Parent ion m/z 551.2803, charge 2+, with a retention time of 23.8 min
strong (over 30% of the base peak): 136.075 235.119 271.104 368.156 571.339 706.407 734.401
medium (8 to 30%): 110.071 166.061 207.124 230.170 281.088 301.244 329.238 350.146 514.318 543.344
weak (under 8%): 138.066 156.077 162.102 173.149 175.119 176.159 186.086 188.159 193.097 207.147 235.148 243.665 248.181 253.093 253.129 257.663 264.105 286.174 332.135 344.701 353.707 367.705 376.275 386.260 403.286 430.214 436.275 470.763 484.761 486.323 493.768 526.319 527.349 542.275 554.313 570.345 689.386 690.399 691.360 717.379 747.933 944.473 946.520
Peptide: [TMT6plex]-VGQGYPHD, probability 99%
Precursor neutral mass: 1100.546 Da | Order taken from the database: none
Labelled peaks: 110.07: immonium H, 136.08: immonium Y, 186.09: int. GQ, 207.12: int. PH-CO, 230.17: intact tag, 235.12: int. PH, 253.09: y2-H2O, 271.10: y2, 301.24: a1, 329.24: b1, 350.15: y3-H2O, 368.16: y3, 386.26: b2, 484.76: b7^2, 486.32: a3, 514.32: b3, 542.28: precursor-H2O^2, 543.34: a4, 554.31: b4-NH3, 571.34: b4, 706.41: a5, 717.38: b5-NH3, 734.40: b5

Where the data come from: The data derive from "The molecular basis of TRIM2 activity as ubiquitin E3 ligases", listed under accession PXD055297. The study's record names Homo sapiens and Mus musculus. Conditions of this sample: method: TMT isobaric labelling, high pH reversed-phase fractionation, nanoLC-MS/MS DDA; fraction: fraction 11. Protein cleavage by trypsin. How were the ions fragmented? By HCD.